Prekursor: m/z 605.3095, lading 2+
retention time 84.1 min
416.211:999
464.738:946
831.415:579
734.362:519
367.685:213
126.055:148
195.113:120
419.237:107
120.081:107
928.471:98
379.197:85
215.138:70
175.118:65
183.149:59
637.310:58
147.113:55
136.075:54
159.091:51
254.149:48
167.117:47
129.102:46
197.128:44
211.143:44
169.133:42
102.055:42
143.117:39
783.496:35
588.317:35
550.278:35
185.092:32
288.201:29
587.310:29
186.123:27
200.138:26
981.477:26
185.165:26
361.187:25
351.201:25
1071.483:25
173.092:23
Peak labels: {"F immonium": 120.081, "internal-PP-CO": 167.117, "y1+": 175.118, "internal-IP-CO": 183.149, "internal-PS": 185.092, "internal-PP": 195.113, "internal-IP": 211.143, "a3+": 254.149, "a4+": 351.201, "b4-H2O+": 361.187, "y6++": 367.685, "b4+": 379.197, "y7++": 416.211, "y3+": 419.237, "y8++": 464.738, "y4+": 550.278, "y5+": 637.310, "y6+": 734.362, "y7+": 831.415, "y8+": 928.471}
Best hit: [Gln->pyro-Glu]-QGIPPPSMPFR 0.99
PTMs: cyclisation to pyroglutamate on the N-terminus | Theoretical neutral mass: 1208.6012 Da | Precursor mass error: +2.7 ppm | Matched intensity: 83% | Cleavages seen: 7 of 10 | From protein: Ricin B lectin domain-containing protein (AXG93_4079s1000, A0A176VUP4) | Location: 237-247 | Order not fixed by the main ion series: Q1-I3, P9-F10

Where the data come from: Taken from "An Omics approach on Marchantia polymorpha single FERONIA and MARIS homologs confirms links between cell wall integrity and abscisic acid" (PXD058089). Species: Marchantia polymorpha. Conditions of this sample: run type: fraction series; material: thallus with rhizoids; pooled conditions: Tak-1, Tak-2, Mpfer-1, Mpmri-1; extract: strong cation exchange fractionation; fraction: SCX fraction 6. The protein sample was treated with trypsin for digestion. Fragmentation was carried out by HCD, with Q Exactive Plus as the instrument.